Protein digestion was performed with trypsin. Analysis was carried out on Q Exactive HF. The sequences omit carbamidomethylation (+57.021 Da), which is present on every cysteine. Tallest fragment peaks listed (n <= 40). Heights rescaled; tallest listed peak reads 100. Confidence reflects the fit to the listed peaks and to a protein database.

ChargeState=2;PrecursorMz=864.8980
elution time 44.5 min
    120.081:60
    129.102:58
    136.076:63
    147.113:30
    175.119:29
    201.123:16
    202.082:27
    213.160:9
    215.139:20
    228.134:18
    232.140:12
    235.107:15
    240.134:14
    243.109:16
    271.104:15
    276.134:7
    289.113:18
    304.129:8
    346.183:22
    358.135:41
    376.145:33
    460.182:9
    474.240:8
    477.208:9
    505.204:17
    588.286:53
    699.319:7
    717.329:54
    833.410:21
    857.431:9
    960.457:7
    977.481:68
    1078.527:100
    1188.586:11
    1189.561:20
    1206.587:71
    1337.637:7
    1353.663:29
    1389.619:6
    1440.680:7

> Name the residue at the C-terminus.
Arginine, symbol R.

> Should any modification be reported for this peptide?
No, none.

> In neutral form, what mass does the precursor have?
Neutral mass = 2 × (m/z − 1.00728) = 1727.781 Da.

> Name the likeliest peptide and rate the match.
1. SSNSFQTLFENQNGR: secure, 99%

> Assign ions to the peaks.
y9 1078.527
y10 1206.587
y8 977.481
immonium F 120.081
y6 717.329
y5 588.286
b4-H2O 358.135
b4 376.145
y1 175.119
y11 1353.663
internal SN 202.082
y3 346.183
internal TL 215.139
y10-NH3 1189.561
b3 289.113
b5-H2O 505.204
internal NQ 243.109
internal SF 235.107
b3-H2O 271.104
y2 232.140
internal NSFQ 477.208
y4 474.240
y8-NH3 960.457
y12 1440.680
y6-H2O 699.319
internal FQ 276.134

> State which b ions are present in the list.
b3 and b4.

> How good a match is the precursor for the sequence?
Computed m/z 864.9004, giving -2.8 ppm error.

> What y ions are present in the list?
y1, y2, y3, y4, y5, y6, y8, y9, y10, y11 and y12.

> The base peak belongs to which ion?
The peak at m/z 1078.527 is y9: the last 9 residues (TLFENQNGR), charge 1+.